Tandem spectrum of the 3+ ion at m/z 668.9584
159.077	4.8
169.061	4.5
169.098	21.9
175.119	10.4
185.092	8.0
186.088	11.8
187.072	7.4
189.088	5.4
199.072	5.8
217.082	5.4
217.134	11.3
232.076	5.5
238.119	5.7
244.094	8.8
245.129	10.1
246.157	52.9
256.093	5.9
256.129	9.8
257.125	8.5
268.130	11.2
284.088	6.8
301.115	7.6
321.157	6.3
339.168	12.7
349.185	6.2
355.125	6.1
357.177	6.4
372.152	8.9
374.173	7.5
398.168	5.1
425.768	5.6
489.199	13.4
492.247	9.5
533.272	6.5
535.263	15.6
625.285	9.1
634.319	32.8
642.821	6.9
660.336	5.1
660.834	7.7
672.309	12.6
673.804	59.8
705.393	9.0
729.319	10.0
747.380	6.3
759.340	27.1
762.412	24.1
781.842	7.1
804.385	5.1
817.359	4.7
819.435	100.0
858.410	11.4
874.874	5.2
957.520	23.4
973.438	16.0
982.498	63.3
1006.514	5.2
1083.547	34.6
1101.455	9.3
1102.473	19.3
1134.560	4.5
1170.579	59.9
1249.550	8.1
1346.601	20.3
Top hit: AGQDASEPFEDVSHSSDAR [0.99]
Mods: none
Formula: C81H121N25O35
Monoisotopic mass: 2003.8457 Da
Precursor error: +3.8 ppm
Bond coverage: 13 of 18
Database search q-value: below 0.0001
Protein: Cytochrome b5 (A0A8R2API1)
Residues: 51-69
Assigned peaks: y12(2+) (673.804); y2 (246.157); y7 (759.340); y12 (1346.601); y10 (1102.473); y9 (973.438); internal PFED (489.199); y6 (672.309); y8 (858.410); y5(2+) (268.130); y1 (175.119); y13-H2O(2+) (729.319); b4 (372.152); b3 (257.125); y11 (1249.550); internal GQD (301.115); internal EPF (374.173); y14(2+) (781.842); b4-NH3 (355.125); y16(2+) (874.874); y15(2+) (817.359)
Probably mixed in: APSTYGGGLSVSSR (2+), giving b2 (169.098); b3 (256.129); y3 (349.185); b4 (357.177); y7 (705.393); y8 (762.412); b9 (804.385); y9 (819.435); y10 (982.498); y11 (1083.547); y12 (1170.579)

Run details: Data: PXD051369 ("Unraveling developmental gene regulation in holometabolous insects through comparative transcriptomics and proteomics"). The sample analysed here came from Bombyx mori. Experimental condition: material: whole animal; time: pupa, day 3 post-pupation; stage: pupa. The proteins were cleaved with trypsin. Instrument: Orbitrap Exploris 480; fragmentation: HCD.